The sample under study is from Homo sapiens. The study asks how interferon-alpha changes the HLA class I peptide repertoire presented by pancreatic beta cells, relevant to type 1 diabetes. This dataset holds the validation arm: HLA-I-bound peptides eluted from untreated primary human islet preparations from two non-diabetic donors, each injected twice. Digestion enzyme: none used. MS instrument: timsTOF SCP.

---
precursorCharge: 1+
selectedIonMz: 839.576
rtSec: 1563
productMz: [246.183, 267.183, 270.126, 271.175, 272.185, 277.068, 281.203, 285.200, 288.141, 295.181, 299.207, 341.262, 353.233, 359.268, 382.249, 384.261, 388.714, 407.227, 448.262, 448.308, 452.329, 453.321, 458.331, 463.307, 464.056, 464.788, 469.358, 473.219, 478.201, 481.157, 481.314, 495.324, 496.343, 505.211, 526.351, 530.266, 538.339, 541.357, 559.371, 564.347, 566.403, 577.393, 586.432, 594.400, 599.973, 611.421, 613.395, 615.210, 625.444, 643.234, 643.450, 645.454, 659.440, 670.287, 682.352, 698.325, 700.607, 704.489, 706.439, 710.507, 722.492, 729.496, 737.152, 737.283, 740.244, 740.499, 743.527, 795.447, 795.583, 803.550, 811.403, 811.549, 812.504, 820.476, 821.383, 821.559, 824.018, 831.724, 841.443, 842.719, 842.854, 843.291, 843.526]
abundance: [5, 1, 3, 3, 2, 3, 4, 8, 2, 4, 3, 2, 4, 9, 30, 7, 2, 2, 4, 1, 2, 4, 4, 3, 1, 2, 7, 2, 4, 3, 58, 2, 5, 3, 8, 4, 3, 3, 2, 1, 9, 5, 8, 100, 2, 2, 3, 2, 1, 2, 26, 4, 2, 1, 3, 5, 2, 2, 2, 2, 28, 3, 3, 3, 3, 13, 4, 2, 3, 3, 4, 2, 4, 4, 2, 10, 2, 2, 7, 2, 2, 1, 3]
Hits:
* PVGKVLKV: 0.98
Mods: none
Elemental formula: C40H74N10O9
Explained intensity: 61%
Cleavages seen: 6 of 7
Protein match: E3 ubiquitin-protein ligase UBR5 (UBR5, O95071)
Protein positions: 666-673
Species: Homo sapiens
Precursor neutral mass: 838.569 Da
Residues the ladder does not order: P1-V2
Peak assignments: 246.183 y2, 341.262 y3-H2O, 359.268 y3, 382.249 b4, 384.261 VGKV internal, 453.321 a5, 458.331 y4, 463.307 b5-H2O, 469.358 KVLK internal, 481.314 b5, 566.403 a6, 586.432 y5, 594.400 b6, 643.450 y6, 704.489 b7-H2O, 722.492 b7, 821.559 precursor-H2O